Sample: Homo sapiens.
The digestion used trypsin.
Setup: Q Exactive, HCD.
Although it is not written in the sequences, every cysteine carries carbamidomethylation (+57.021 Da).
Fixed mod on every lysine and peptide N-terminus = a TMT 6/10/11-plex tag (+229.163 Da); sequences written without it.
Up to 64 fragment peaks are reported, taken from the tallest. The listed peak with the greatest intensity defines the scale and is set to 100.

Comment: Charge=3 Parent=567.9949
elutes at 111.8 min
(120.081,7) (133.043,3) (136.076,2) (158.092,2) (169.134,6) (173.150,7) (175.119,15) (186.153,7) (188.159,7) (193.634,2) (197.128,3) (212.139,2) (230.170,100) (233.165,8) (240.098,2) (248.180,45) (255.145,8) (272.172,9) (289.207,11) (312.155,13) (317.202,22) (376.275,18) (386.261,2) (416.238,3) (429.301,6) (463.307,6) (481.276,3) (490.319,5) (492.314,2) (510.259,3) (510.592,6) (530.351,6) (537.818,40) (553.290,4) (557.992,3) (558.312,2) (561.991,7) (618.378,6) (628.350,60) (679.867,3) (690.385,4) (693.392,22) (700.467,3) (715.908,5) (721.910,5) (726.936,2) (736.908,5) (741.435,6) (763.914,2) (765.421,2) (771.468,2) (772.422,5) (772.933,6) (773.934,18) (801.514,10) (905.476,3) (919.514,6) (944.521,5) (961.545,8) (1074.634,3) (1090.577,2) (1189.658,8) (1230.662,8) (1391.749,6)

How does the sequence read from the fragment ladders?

The precursor m/z of 567.9949 at charge 3+ translates to a neutral mass of 1700.963 Da.

From a start of water plus a proton (19.018), the y ions read from the C-terminal end:
y1 175.119: +156.101 = R
y2 272.172: +97.053 = P
y4 700.467: +428.295 = a gap consistent with A + K(+229.16)
y5 801.514: +101.047 = T
y6 961.545: +160.031 = C(+57.02)
y7 1074.634: +113.089 = L/I
y8 1189.658: +115.024 = D
From the end of the y ladder to the whole peptide (MH+): 512.31 = a gap consistent with P + W, after taking off the terminal +229.16

The b series goes from the N-terminus, and its starting value is a proton (1.007):
b1 317.202: +316.195 = S with the terminal +229.16
b 628.350: +311.148 = a gap, not read here
b 741.435: +113.085 = L/I

b 317.202 plus y 1189.658 differs from the neutral mass plus two protons by 196.12 = a gap consistent with P + V

That gives S<gap 196.12>DLCT<gap 428.295>PR; these steps do not settle the rest. Any L could be I.

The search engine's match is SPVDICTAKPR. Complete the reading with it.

- PV: calculated 196.121, observed 196.12
- AK(+229.16): calculated 428.295, observed 428.295
The whole peptide comes to 1700.965 Da, against 1700.963 measured.

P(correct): 99%
Labelled peaks:
* 133.043 = imm(C(cam))
* 158.092 = y1-NH3
* 169.134 = internal PV-CO
* 175.119 = y1
* 197.128 = internal PV
* 230.170 = cleaved tag
* 255.145 = y2-NH3
* 272.172 = y2
* 289.207 = a1
* 312.155 = internal PVD
* 317.202 = b1
* 386.261 = a2
* 429.301 = internal AK
* 481.276 = y6²⁺
* 530.351 = internal TAK
* 537.818 = y7²⁺
* 561.991 = precursor-H2O³⁺
* 628.350 = b4
* 690.385 = internal CTAK
* 693.392 = y10²⁺
* 700.467 = y4
* 715.908 = b9²⁺
* 741.435 = b5
* 801.514 = y5
* 944.521 = y6-NH3
* 961.545 = y6
* 1074.634 = y7
* 1189.658 = y8